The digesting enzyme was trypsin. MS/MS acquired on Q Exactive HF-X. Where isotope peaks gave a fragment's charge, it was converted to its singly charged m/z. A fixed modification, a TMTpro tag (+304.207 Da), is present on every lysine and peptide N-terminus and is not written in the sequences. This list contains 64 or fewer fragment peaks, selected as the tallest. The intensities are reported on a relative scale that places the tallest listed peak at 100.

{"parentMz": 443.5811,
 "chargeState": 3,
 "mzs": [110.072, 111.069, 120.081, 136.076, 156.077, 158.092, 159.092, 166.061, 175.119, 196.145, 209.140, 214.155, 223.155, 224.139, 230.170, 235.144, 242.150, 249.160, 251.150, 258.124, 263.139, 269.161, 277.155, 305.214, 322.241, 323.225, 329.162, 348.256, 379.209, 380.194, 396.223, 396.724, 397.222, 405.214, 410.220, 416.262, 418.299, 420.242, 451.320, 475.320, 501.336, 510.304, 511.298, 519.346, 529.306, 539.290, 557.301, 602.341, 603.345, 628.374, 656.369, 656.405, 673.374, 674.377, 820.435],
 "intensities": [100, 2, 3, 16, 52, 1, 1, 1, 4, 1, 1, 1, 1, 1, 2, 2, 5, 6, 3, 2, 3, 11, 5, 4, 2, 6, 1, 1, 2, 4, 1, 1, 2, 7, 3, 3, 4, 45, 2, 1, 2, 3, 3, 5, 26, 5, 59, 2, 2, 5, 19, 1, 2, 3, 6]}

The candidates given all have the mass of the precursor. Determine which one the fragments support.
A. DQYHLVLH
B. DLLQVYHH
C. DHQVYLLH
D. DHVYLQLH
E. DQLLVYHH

Candidate D: DHVYLQLH. Matching b and y ions: 3 for A, 2 for B, 4 for C, 9 for D and 2 for E.

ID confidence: 99%
Ion assignments:
imm. H 110.072
b2 557.301
y1 156.077
b1 420.242
a2 529.306
b3 656.369
imm. Y 136.076
y2 269.161
internal YLQ 405.214
internal YL-CO 249.160
internal LQ 242.150
internal YL 277.155
b2-H2O 539.290
a3 628.374
y3-NH3 380.194
whole tag 305.214
y2-H2O 251.150
internal VY 263.139
b4++ 410.220
y4 510.304
internal VY-CO 235.144
y5 673.374
y3 397.222
y3-H2O 379.209
internal LQ-CO 214.155